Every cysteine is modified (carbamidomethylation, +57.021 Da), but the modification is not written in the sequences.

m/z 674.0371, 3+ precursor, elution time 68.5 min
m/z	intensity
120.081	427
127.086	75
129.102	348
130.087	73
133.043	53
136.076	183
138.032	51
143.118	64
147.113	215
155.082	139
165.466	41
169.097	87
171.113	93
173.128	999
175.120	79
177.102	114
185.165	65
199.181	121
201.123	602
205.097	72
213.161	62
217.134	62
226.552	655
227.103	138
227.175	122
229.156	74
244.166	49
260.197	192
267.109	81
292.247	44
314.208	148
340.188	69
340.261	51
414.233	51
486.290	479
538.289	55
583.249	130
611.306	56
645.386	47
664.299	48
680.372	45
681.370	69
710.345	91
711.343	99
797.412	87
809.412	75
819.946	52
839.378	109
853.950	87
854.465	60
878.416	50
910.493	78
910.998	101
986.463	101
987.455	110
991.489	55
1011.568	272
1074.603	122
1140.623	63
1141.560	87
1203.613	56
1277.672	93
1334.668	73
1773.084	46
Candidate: TVLISTQHEPDVTIPEIK, probability 99%
Modifications: none
Molecular formula: C90H150N22O30
Cleavages seen: 10 of 17
From protein: S-adenosylmethionine synthase (metK, H9UAG0)
Residues: 194-211
Species: Fervidobacterium pennivorans
Neutral mass: 2019.089 Da
Order taken from the database: T1-V2, S5-Q7, P10-D11, V12-I14, P15-E16
Peak assignments: 147.113 is y1 | 260.197 is y2 | 486.290 is y4 | 1011.568 is y9 | 1140.623 is y10 | 1277.672 is y11 | 797.412 is y14++ | 853.950 is y15++ | 910.493 is y16++ | 201.123 is b2 | 314.208 is b3 | 611.306 is b11++ | 129.102 is y1-H2O | 130.087 is y1-NH3 | 1203.613 is b11-H2O | 173.128 is a2 | 185.165 is int(VL-CO) | 199.181 is int(LI-CO) | 213.161 is int(VL) | 227.103 is int(EP) | 227.175 is int(LI) | 267.109 is int(HE) | 340.188 is int(IPE) | 910.998 is y16++ 13C

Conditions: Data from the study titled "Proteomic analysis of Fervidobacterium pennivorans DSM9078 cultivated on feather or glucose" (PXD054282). Material from Fervidobacterium pennivorans DSM 9078 was analysed. Recorded for this sample: strain: DSM 9078; genome: CP003260. The protease used was trypsin. The mass spectrometer was Orbitrap Exploris 480.